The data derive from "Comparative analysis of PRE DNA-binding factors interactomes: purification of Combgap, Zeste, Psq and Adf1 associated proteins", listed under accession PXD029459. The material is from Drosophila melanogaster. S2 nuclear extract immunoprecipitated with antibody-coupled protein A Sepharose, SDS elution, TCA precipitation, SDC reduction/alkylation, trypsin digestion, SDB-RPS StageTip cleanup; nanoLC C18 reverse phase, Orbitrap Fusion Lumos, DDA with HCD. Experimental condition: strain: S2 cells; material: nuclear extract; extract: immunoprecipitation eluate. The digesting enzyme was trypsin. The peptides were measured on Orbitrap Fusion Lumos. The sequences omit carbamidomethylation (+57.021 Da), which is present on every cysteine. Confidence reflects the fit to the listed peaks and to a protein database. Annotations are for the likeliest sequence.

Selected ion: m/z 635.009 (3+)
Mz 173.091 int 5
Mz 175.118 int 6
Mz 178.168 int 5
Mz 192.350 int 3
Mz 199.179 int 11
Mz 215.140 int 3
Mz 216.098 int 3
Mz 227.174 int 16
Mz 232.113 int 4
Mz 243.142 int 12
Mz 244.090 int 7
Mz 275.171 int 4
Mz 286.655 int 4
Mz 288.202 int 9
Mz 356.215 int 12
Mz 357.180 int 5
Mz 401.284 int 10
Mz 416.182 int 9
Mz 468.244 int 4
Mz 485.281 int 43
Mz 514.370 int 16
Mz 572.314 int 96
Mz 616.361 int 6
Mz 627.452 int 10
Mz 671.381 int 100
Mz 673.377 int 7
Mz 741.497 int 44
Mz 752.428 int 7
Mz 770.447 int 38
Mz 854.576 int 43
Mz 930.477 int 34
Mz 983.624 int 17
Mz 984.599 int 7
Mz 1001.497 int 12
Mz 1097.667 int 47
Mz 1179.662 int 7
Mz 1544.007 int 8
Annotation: 173.09 = TA internal, 175.12 = y1, 199.18 = a2, 227.17 = b2, 243.14 = y4++, 356.22 = b3, 485.28 = y4, 572.31 = y5, 616.36 = b5, 671.38 = y6, 752.43 = y7-H2O, 770.45 = y7, 930.48 = y8
Best candidate: LLELFGAGTACVVSPVNR
Confidence: 99%
Next best: none
PTMs: only the fixed ones; Elemental formula: C84H139N23O25S; Calculated mass: 1902.0033 Da; Cleavages seen: 9 of 17; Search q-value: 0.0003; Observed mass: 1902.005 Da; Residues the ladder does not order: L4-F5, G6-A10, P15-N17